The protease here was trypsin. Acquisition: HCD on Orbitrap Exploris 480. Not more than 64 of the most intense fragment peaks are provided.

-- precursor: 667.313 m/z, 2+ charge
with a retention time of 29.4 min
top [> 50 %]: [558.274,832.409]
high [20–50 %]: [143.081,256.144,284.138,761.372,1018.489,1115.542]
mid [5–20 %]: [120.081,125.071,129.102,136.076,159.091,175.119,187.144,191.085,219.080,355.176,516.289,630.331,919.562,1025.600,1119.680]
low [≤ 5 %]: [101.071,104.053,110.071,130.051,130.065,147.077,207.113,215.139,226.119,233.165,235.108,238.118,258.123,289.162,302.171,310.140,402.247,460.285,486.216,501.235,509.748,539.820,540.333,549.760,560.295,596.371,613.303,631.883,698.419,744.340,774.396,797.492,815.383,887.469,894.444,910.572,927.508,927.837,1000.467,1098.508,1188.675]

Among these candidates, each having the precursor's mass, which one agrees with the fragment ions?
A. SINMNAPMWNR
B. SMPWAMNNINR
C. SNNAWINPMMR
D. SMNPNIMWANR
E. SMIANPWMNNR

(B)
b and y ions with a match: 2 for A, 12 for B, 4 for C, 5 for D and 5 for E.

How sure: 99%
Interpreted peaks:
ion	m/z
M immonium	104.053
W immonium	159.091
y1+	175.119
a2+	191.085
b2+	219.080
PW-CO internal	256.144
WA internal	258.123
PW internal	284.138
y2+	289.162
PWA internal	355.176
y3+	402.247
MPWA internal	486.216
y8-NH3++	501.235
y8++	509.748
y4+	516.289
y9-NH3++	549.760
y9++	558.274
y5-NH3+	613.303
y5+	630.331
y6-NH3+	744.340
y6+	761.372
y7-NH3+	815.383
y7+	832.409
y8+	1018.489
y9-NH3+	1098.508
y9+	1115.542